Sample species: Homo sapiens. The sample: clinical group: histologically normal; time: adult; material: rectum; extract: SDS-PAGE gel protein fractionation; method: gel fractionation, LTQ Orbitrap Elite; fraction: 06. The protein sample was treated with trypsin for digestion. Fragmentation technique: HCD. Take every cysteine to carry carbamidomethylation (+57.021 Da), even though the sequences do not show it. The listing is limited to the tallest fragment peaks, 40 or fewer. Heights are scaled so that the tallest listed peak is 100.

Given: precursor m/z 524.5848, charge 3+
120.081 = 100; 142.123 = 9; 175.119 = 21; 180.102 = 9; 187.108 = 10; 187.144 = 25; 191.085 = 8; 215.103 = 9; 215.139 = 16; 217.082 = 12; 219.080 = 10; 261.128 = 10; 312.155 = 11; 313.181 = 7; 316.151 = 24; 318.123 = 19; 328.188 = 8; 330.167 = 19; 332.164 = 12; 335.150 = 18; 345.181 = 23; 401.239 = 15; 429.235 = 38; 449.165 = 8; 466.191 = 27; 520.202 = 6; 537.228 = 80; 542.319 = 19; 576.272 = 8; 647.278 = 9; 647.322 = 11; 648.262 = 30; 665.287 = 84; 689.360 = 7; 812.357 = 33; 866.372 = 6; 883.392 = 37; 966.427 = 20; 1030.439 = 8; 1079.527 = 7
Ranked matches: {"ITDVIM(+15.99)AFQAMCR": "99%"}
Modifications: oxidation on M6
Molecular formula: C66H110N18O20S3
Calculated mass: 1570.7306 Da
Error: +1.3 ppm
Intensity explained: 89%
Bond coverage: 11 of 12
Source protein: Myosin-11 (MYH11, P35749)
Taxon: Homo sapiens
Observed mass: 1570.733 Da
Order not shown by the fragments: I1-T2
Assigned peaks:
120.081  Imm-F
665.287  y5
537.228  y4
429.235  b4
883.392  y7
812.357  y6
648.262  y5-17
466.191  y3
187.144  a2
316.151  TDV internal
175.119  y1
966.427  y8-64
542.319  b5
318.123  y2-17
330.167  b3
335.150  y2
215.139  b2
401.239  a4
332.164  IM(+15.99)A internal
217.082  TD internal
312.155  b3-18
261.128  IM(+15.99) internal
219.080  M(+15.99)A internal
187.108  DV-28 internal
215.103  DV internal
328.188  DVI internal
449.165  y3-17
191.085  M(+15.99)A-28 internal
689.360  b6
866.372  y7-17
520.202  y4-17